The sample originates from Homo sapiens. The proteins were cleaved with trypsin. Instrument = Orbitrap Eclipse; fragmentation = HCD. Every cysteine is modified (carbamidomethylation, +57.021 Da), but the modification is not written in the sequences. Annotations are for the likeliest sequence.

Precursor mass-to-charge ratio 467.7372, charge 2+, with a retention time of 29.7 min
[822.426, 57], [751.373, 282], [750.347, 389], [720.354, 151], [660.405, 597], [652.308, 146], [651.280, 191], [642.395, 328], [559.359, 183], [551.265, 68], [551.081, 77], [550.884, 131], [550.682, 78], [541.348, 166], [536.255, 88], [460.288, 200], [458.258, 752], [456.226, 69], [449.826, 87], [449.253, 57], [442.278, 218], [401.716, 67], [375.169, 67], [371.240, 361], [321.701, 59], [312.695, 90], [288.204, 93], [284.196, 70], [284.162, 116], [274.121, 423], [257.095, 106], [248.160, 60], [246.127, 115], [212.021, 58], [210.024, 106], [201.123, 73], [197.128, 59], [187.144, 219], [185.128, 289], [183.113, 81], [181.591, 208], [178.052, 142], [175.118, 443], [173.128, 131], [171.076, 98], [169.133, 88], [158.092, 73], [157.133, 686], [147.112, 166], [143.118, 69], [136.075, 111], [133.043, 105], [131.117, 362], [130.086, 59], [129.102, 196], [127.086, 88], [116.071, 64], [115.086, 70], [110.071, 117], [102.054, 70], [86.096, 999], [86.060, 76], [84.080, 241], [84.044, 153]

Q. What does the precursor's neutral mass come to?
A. Take the m/z, subtract 1.00728, multiply what remains by 2, and you get 933.460 Da.

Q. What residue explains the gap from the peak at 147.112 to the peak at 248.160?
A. The difference is 101.048, which corresponds to threonine (T), residue mass 101.048.

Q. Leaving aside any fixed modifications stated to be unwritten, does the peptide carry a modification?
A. The answer is no.

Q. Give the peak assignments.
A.
y1 +K: 147.112
y2 +T: 248.160
y6: 651.280
y7 +V: 750.347
b2 +AL: 185.128
b3 +V: 284.196
y1-H2O: 129.102
y1-NH3: 130.086
a2: 157.133
K-NH3 immonium: 84.080
L/I immonium: 86.096
C(cam) immonium: 133.043

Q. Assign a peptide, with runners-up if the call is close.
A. ALVDGCATK
Confidence: 0.99

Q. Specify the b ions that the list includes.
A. b2 and b3.